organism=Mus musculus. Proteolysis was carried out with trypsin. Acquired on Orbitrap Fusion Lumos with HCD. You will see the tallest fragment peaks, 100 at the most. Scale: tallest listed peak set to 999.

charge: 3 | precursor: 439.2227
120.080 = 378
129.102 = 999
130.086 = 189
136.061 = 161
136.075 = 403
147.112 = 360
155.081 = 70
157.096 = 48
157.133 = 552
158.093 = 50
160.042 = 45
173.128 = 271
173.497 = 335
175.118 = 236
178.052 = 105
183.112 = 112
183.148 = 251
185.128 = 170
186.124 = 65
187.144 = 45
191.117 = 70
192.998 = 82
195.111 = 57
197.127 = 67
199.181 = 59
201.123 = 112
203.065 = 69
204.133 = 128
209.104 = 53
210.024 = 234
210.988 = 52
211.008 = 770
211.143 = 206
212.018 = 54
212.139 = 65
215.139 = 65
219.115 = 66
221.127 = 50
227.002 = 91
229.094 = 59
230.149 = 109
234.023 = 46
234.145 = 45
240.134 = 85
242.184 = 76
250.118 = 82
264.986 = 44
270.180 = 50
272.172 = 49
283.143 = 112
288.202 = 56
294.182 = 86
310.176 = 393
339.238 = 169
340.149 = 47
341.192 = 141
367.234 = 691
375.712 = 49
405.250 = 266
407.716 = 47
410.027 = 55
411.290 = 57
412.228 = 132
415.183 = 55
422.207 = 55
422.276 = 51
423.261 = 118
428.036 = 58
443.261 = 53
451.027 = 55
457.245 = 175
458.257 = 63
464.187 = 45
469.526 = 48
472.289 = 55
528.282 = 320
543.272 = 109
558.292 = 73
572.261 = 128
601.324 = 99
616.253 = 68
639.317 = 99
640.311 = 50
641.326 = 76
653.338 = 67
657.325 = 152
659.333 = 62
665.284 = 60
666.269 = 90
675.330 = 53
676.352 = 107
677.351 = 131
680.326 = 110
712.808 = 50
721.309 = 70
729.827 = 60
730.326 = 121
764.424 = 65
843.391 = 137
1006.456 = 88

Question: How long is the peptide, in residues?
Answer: Peptide length = 11 residues.

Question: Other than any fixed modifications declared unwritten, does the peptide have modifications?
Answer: No, there is none to report.

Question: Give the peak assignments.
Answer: immonium F (120.080) | y1-H2O (129.102) | y1-NH3 (130.086) | immonium Y (136.075) | y1 (147.112) | b2 (242.184) | y2 (310.176) | y3 (457.245) | y4 (528.282) | b5 (558.292) | y5-H2O (639.317) | b6-H2O (641.326) | y5 (657.325) | b6 (659.333)

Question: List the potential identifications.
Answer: LKSDNTEAFYK
How sure: confident, 99%
Probable co-eluting peptide: ALLNNSHYYHMAHGK/4 at m/z 439.72, with b2 (185.128) | y2 (204.133) | y3 (341.192) | y4 (412.228) | y5 (543.272) | y6 (680.326) | y7 (843.391) | y8 (1006.456)